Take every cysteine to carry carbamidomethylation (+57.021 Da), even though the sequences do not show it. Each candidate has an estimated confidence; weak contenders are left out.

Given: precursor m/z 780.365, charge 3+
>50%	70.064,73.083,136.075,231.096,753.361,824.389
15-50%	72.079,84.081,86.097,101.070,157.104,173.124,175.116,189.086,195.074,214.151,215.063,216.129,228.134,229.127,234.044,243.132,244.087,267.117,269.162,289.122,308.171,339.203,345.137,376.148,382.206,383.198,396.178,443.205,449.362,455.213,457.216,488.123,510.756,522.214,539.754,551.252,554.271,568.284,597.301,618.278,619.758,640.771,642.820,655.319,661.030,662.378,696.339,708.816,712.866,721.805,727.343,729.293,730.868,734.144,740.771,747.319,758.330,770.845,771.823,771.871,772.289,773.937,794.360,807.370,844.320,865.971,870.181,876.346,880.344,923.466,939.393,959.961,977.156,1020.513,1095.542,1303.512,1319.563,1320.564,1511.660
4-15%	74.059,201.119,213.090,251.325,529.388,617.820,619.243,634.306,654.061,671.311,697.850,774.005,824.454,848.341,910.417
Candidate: EEYPDIEVTENPVAGGAGQNLH
How sure: probable, 90%
Modified residues: none; Bonds covered: 10 of 21; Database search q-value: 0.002; Source protein: Carbohydrate ABC transporter substrate-binding protein (HFX_2896, I3R8K6); Residues: 91-112; Taxon: Haloferax mediterranei; Precursor neutral mass: 2338.073 Da; Peptide ends: one end was not made by the enzyme
Peak identities:
70.064 → immonium P
72.079 → immonium V
74.059 → immonium T
86.097 → immonium L/I
101.070 → immonium Q
136.075 → immonium Y
228.134 → internal-VAG
231.096 → a2
269.162 → y2
345.137 → internal-TEN
376.148 → internal-YPD
382.206 → internal-NPVA
383.198 → y3
455.213 → internal-PDIE
510.756 → y11²⁺
551.252 → y5-NH3
568.284 → y5
696.339 → y7
747.319 → b6
753.361 → y8
807.370 → y9-NH3
824.389 → y9
876.346 → b7
923.466 → y10
1020.513 → y11
1319.563 → b11
1320.564 → b11 M+1

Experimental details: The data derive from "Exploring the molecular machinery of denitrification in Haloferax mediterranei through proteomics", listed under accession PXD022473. Organism: Haloferax mediterranei ATCC 33500. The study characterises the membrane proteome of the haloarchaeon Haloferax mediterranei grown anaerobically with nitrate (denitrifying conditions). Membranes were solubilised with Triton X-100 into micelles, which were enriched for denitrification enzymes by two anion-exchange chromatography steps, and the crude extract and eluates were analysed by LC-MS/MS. Recorded for this sample: strain: R-4 (ATCC 33500); material: membrane fraction (detergent micelles); genotype: wild type; treatment: anaerobic with 50 mM nitrate (denitrifying); time: 6 days anaerobic incubation; medium: 20% salt water with 0.5% yeast extract; extract: Triton X-100 solubilised membrane proteins; method: reversed-phase peptide LC, positive ESI QTOF, Auto MS/MS. The digest was prepared with trypsin. Tandem mass spectra were obtained by CID.